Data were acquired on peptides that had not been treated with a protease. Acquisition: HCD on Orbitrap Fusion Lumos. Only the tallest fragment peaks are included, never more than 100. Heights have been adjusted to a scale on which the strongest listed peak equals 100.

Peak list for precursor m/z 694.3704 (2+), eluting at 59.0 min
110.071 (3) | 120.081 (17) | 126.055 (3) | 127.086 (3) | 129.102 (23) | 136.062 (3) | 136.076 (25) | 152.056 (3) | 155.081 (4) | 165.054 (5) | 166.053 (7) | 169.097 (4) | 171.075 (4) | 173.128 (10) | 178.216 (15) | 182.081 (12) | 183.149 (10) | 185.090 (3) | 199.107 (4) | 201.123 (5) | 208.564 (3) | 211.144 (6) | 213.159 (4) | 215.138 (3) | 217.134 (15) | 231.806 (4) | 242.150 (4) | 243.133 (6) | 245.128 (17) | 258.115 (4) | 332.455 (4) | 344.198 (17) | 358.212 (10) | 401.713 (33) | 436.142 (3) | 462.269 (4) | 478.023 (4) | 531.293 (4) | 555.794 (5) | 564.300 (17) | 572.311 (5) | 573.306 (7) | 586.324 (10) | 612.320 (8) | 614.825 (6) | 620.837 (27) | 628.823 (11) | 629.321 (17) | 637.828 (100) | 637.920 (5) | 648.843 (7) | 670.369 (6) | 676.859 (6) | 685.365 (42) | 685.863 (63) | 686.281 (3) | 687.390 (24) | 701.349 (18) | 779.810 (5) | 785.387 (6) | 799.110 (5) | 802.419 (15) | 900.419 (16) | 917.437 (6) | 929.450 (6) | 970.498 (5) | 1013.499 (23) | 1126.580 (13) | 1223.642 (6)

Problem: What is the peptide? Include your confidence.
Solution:
1. FPIIDDRNREL [0.99]

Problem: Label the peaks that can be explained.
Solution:
685.863 precursor-17^2
685.365 precursor-18^2
401.713 y6^2
620.837 y10^2
687.390 y5
1013.499 y8-17
701.349 b6
120.081 F immonium
564.300 b9^2
245.128 b2
344.198 y5^2
900.419 y7-17
802.419 y6
217.134 a2
1126.580 y9-17
628.823 b10^2
358.212 b3
183.149 int(PI-28)
586.324 b5
612.320 y10-17^2
211.144 int(PI)
785.387 y6-17
917.437 y7
670.369 y5-17
243.133 y2-18
1223.642 y10-17
572.311 y9^2
555.794 b9-17^2
531.293 y4